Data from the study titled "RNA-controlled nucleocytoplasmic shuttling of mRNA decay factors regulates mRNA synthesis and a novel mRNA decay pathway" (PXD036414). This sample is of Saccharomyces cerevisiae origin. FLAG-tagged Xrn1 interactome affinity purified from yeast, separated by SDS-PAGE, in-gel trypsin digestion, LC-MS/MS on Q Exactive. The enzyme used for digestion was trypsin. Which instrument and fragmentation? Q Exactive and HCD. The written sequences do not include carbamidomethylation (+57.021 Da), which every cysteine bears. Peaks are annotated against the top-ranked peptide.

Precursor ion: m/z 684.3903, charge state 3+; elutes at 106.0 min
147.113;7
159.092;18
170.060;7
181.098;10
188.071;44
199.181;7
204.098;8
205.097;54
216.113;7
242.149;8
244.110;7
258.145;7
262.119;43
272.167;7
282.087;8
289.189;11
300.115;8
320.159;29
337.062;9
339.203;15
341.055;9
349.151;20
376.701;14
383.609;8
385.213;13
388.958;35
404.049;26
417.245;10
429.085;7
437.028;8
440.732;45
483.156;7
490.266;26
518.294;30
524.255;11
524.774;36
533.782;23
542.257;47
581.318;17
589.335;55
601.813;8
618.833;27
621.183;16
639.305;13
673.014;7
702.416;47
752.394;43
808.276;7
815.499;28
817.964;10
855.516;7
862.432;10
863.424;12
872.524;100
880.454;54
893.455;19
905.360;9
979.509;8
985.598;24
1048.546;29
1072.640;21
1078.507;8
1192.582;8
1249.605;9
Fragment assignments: 147.113 [y1], 289.189 [y3], 417.245 [y4], 518.294 [y5], 589.335 [y6], 702.416 [y7], 815.499 [y8], 872.524 [y9], 985.598 [y10], 1072.640 [y11], 542.257 [b6], 639.305 [b7], 752.394 [b8], 880.454 [b9], 979.509 [b10], 181.098 [b2-H2O], 524.255 [b6-H2O], 862.432 [b9-H2O], 863.424 [b9-NH3], 1048.546 [b11-H2O], 258.145 [a3], 242.149 [IQ internal], 339.203 [PIQ internal]
Proposed peptide: TPSNAAPIQVSLGILATQAAK 0.70 or PTSNAAPIQVSLGILATQAAK 0.30
These differ by one swap of neighbours.